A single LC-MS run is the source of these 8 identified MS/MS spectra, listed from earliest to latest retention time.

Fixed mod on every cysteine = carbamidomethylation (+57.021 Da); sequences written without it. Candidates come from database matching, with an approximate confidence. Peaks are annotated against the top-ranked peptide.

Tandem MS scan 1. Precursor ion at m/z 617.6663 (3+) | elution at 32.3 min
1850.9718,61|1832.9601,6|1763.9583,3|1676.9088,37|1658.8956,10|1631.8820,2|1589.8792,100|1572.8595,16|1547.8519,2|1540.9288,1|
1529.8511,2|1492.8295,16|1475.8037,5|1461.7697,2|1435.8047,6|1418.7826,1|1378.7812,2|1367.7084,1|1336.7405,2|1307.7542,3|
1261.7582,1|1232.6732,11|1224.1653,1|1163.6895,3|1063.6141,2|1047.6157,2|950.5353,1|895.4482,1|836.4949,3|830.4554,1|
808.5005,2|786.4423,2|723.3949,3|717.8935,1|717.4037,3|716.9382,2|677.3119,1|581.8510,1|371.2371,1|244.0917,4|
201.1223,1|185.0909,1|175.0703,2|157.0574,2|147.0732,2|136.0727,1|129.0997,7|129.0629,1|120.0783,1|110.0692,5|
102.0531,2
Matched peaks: 1307.7542: y11; 1378.7812: y12 +A; 1435.8047: y13 +G; 1492.8295: y14 +G; 1589.8792: y15 +P; 1676.9088: y16 +S; 175.0703: b2 +SS; 1418.7826: y13-NH3; 1475.8037: y14-NH3; 1572.8595: y15-NH3; 786.4423: y15-H2O 2+; 1658.8956: y16-H2O; 157.0574: b2-H2O; 244.0917: b3-H2O; 147.0732: a2; 1850.9718: parent; 185.0909: int. SP; 201.1223: int. VT; 136.0727: immonium Y
Likeliest peptide: SSSPGGAYVTRSSAVRLR [highly likely, 90%]
Monoisotopic mass: 1849.9759 Da; Bond coverage: 6 of 17

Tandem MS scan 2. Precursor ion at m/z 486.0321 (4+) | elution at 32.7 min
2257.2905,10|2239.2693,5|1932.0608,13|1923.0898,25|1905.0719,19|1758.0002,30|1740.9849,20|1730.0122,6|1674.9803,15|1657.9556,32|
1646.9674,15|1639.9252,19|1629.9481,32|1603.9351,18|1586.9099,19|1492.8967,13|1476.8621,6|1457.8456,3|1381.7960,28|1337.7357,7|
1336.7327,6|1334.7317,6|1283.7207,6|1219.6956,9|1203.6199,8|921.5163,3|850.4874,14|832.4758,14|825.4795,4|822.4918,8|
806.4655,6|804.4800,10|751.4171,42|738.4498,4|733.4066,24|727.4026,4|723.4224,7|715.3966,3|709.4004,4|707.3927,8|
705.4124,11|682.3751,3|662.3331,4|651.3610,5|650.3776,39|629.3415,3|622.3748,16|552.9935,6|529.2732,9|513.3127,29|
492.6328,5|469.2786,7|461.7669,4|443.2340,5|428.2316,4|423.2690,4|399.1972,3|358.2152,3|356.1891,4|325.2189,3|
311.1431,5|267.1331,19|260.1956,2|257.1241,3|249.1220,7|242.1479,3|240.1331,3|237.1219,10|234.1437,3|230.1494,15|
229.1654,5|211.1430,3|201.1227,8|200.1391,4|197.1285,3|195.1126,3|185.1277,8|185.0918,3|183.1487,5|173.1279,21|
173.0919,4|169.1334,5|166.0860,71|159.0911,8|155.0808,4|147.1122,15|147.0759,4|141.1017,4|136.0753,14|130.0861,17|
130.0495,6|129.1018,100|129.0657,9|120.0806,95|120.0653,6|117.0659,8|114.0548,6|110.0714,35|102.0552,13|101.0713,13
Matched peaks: 166.0860: y1 +F; 267.1331: y2 +T; 513.3127: b5; 650.3776: b6 +H; 751.4171: b7 +T; 850.4874: b8 +V; 921.5163: b9 +A; 738.4498: b15 2+; 492.6328: b15 3+; 1603.9351: b16 +Q; 1674.9803: b17 +A; 249.1220: y2-H2O; 733.4066: b7-H2O; 832.4758: b8-H2O; 1457.8456: b15-H2O; 1586.9099: b16-NH3; 1657.9556: b17-NH3; 1758.0002: b18-H2O; 622.3748: a6; 723.4224: a7; 822.4918: a8; 1646.9674: a17; 129.0657: int. GA; 155.0808: int. AT-H2O; 173.0919: int. AT; 173.1279: int. TV-CO; 200.1391: int. AK; 201.1227: int. TV; 257.1241: int. GAQ; 101.0713: immonium Q; 110.0714: immonium H; 120.0806: immonium F
Likeliest peptide: RLVSGHTVAKGLKGAQATF [almost certain, 99%]
Monoisotopic mass: 1940.0956 Da; Bond coverage: 9 of 18

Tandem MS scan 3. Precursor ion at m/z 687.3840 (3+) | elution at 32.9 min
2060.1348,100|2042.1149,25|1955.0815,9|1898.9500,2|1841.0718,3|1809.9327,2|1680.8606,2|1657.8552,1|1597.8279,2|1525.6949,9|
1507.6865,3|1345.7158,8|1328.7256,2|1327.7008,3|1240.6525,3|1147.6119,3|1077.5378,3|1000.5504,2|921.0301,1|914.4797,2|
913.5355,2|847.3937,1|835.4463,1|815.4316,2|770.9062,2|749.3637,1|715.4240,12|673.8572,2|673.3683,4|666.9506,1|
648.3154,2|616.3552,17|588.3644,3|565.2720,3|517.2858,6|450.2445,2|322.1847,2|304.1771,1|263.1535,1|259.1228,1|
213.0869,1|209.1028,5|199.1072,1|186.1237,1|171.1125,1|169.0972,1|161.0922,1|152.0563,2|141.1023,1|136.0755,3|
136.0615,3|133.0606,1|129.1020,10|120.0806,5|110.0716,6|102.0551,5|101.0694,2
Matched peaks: 815.4316: y8; 1000.5504: y10 +GK; 1147.6119: y11 +F; 1345.7158: y13 +PT; 673.3683: y13 2+; 304.1771: b2 +RF; 517.2858: b4 +VN; 616.3552: b5 +V; 715.4240: b6 +V; 913.5355: b8 +PT; 1841.0718: b17; 921.0301: b17 2+; 1955.0815: b18 +N; 1327.7008: y13-H2O; 588.3644: a5; 2060.1348: parent; 120.0806: immonium F
Likeliest peptide: RFVNVVPTFGKKKGPNANS [almost certain, 99%]
Monoisotopic mass: 2059.1327 Da; Bond coverage: 9 of 18

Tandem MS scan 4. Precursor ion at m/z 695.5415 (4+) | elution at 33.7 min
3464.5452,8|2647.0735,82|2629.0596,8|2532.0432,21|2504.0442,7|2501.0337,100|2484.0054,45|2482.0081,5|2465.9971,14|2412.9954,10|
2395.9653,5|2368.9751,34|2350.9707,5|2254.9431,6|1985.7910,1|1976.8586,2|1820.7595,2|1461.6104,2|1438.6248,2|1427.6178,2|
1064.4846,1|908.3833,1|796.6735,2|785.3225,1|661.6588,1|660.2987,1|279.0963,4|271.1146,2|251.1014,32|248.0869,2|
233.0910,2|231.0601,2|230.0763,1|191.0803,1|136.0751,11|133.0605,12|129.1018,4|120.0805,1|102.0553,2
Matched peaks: 133.0605: y1 +N; 248.0869: y2 +D; 1985.7910: y17; 908.3833: b9; 1820.7595: b17; 2254.9431: b20 +YRD; 2368.9751: b21 +N; 2532.0432: b22 +Y; 2647.0735: b23 +D; 230.0763: y2-H2O; 231.0601: y2-NH3; 2350.9707: b21-H2O; 2629.0596: b23-H2O; 2504.0442: a22; 233.0910: int. YS-H2O; 251.1014: int. YS; 279.0963: int. DY; 136.0751: immonium Y
Likeliest peptide: RDYSGSQGGYDRYSGGNYRDNYDN [highly likely, 90%]
Monoisotopic mass: 2778.1291 Da; Bond coverage: 7 of 23

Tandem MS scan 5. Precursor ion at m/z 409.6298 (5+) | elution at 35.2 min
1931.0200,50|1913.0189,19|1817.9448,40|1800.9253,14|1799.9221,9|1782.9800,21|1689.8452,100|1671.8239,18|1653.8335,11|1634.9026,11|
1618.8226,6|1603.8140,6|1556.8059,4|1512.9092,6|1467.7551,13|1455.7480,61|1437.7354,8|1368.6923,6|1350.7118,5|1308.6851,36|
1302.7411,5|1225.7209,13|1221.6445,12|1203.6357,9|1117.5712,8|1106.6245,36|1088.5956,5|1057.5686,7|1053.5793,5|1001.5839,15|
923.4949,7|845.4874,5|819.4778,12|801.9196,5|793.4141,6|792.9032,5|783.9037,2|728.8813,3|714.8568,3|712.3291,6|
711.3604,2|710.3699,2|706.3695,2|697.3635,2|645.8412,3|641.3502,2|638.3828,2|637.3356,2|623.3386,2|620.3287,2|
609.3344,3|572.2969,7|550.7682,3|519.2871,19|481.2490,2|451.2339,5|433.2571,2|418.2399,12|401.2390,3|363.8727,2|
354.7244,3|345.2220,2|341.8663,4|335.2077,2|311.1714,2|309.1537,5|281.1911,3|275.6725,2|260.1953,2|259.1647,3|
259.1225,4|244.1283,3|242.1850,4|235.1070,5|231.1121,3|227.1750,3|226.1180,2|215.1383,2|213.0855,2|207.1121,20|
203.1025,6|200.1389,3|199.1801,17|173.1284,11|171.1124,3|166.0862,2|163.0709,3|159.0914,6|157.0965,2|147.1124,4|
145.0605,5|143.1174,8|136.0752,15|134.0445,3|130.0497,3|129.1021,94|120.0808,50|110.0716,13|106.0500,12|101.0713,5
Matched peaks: 106.0500: y1 +S; 163.0709: y2 +G; 418.2399: y4 +RV; 519.2871: y5 +T; 620.3287: y6 +T; 1106.6245: y10; 1221.6445: y11 +D; 1308.6851: y12 +S; 1455.7480: y13 +F; 801.9196: y14 2+ +F; 1689.8452: y15 +S; 1817.9448: y16 +K; 1931.0200: y17 +L; 227.1750: b2 +LL; 1782.9800: b15; 145.0605: y2-H2O; 244.1283: y3-H2O; 1203.6357: y11-H2O; 645.8412: y12-H2O 2+; 1437.7354: y13-H2O; 792.9032: y14-H2O 2+; 1671.8239: y15-H2O; 1799.9221: y16-H2O; 1800.9253: y16-NH3; 1913.0189: y17-H2O; 199.1801: a2; 129.1021: int. VG-CO; 157.0965: int. VG; 203.1025: int. TT; 207.1121: int. SF-CO; 235.1070: int. SF; 242.1850: int. LK; 120.0808: immonium F
Likeliest peptide: LLKSFFSDKRTTTTRVGS [almost certain, 99%]
Monoisotopic mass: 2043.1113 Da; Bond coverage: 14 of 17

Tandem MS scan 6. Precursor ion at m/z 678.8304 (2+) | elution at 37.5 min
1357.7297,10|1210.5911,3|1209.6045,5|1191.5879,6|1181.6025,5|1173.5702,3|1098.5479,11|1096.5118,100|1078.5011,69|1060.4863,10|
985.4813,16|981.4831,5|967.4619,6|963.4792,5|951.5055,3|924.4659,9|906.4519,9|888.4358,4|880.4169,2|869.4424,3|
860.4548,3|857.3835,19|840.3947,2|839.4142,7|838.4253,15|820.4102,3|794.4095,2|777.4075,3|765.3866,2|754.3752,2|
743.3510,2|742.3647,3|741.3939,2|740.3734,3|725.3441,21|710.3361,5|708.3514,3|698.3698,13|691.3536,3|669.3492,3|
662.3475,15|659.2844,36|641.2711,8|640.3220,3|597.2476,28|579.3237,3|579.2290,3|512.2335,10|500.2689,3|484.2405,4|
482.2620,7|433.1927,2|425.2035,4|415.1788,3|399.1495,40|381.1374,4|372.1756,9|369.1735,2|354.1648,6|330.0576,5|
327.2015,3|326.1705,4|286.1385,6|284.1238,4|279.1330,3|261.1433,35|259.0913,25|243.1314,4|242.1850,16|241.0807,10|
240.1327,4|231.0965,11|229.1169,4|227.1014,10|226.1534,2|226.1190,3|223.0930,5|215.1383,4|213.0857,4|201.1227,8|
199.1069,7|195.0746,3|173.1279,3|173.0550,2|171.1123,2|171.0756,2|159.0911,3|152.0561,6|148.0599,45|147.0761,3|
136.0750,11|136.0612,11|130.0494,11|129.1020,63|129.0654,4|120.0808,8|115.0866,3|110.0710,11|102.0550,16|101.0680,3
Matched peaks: 148.0599: y1 +E; 261.1433: y2 +L; 433.1927: y4 +GD; 659.2844: y6 +PE; 857.3835: y8 +PT; 985.4813: y9 +K; 259.0913: b2 +EE; 372.1756: b3 +L; 500.2689: b4 +K; 698.3698: b6 +PT; 924.4659: b8 +PE; 981.4831: b9 +G; 1096.5118: b10 +D; 1209.6045: b11 +L; 130.0494: y1-H2O; 243.1314: y2-H2O; 415.1788: y4-H2O; 641.2711: y6-H2O; 967.4619: y9-H2O; 484.2405: y9-H2O 2+; 1210.5911: y11-NH3; 241.0807: b2-H2O; 354.1648: b3-H2O; 482.2620: b4-H2O; 777.4075: b7-H2O; 906.4519: b8-H2O; 963.4792: b9-H2O; 1078.5011: b10-H2O; 1191.5879: b11-H2O; 102.0550: a1; 231.0965: a2; 1181.6025: a11; 171.1123: int. PT-CO; 173.0550: int. GD; 199.1069: int. PT; 201.1227: int. DL-CO; 226.1534: int. KP; 227.1014: int. PE; 229.1169: int. DL; 242.1850: int. LK; 284.1238: int. PEG; 286.1385: int. GDL; 327.2015: int. KPT; 399.1495: int. PEGD; 425.2035: int. PTPE; 512.2335: int. PEGDL; 597.2476: int. PTPEGD
Likeliest peptide: EELKPTPEGDLE [almost certain, 99%]
Monoisotopic mass: 1355.6456 Da; Bond coverage: 8 of 11

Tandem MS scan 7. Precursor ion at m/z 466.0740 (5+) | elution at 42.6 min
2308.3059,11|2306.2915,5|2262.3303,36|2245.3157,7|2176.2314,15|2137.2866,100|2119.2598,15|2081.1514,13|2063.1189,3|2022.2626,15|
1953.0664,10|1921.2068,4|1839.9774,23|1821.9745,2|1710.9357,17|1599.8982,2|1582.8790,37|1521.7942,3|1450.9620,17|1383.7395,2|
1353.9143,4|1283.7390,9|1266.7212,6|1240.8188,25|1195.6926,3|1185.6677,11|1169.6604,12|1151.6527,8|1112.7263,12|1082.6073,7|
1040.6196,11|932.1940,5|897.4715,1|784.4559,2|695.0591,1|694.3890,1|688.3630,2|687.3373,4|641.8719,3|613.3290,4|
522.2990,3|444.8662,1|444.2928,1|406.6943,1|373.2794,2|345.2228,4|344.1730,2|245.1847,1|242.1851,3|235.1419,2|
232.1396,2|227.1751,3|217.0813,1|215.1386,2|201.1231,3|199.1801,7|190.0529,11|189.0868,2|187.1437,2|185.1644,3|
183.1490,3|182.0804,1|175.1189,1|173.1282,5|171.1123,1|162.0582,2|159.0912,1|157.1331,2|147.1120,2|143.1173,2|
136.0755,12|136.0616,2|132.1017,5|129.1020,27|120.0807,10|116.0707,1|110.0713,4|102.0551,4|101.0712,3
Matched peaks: 175.1189: y1 +R; 232.1396: y2 +G; 345.2228: y3 +L; 444.2928: y4 +V; 1112.7263: y10; 1240.8188: y11 +K; 1353.9143: y12 +I; 1450.9620: y13 +P; 1921.2068: y17; 2022.2626: y18 +T; 2137.2866: y19 +D; 190.0529: b1 +[+42.0106]-M[+15.9949]; 2119.2598: y19-H2O; 162.0582: a1; 101.0712: immonium Q
Likeliest peptide: [+42.0106]-M[+15.9949]DTSRVQPIKLARVTKVLGR [almost certain, 99%]
Monoisotopic mass: 2325.3315 Da; Bond coverage: 11 of 19

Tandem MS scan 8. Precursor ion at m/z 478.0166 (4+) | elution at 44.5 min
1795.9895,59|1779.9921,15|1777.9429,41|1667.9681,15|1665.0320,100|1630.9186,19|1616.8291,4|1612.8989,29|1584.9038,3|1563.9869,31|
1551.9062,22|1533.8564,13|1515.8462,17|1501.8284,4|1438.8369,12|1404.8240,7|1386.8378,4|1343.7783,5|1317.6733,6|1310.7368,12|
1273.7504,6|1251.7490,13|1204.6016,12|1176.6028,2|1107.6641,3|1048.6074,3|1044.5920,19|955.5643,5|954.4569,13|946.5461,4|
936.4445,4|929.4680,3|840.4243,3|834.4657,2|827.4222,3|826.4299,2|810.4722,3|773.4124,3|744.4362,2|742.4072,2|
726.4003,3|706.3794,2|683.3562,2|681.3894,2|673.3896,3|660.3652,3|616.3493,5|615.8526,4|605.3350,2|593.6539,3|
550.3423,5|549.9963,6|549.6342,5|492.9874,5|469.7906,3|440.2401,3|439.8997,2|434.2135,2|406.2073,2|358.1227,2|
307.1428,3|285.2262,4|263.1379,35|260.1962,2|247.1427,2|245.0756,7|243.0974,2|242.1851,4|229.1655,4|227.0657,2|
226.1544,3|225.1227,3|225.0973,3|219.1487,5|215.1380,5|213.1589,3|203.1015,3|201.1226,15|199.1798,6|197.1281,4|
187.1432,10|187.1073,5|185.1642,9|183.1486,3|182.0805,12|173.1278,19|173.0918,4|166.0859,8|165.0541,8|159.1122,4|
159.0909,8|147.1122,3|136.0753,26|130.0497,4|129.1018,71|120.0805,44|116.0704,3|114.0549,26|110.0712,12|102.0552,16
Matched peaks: 166.0859: y1 +F; 263.1379: y2 +P; 840.4243: y7; 1310.7368: y11; 1438.8369: y12 +K; 1551.9062: y13 +I; 1795.9895: y15 +ED; 114.0549: b1 +[+42.0106]-A; 243.0974: b2 +E; 358.1227: b3 +D; 549.6342: b14 3+; 406.2073: b7-NH3 2+; 102.0552: immonium E; 120.0805: immonium F; 136.0753: immonium Y
Likeliest peptide: [+42.0106]-AEDIKTKIKNYKTAPF [almost certain, 99%]
Monoisotopic mass: 1908.0357 Da; Bond coverage: 8 of 15

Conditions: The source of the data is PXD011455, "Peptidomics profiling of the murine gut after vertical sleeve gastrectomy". Sample source (organism): Mus musculus. Experimental condition: extract: 80% acetonitrile supernatant, HLB solid phase extraction, reduced and alkylated peptides. The analysis was done without digesting the sample with a protease. Run on Q Exactive.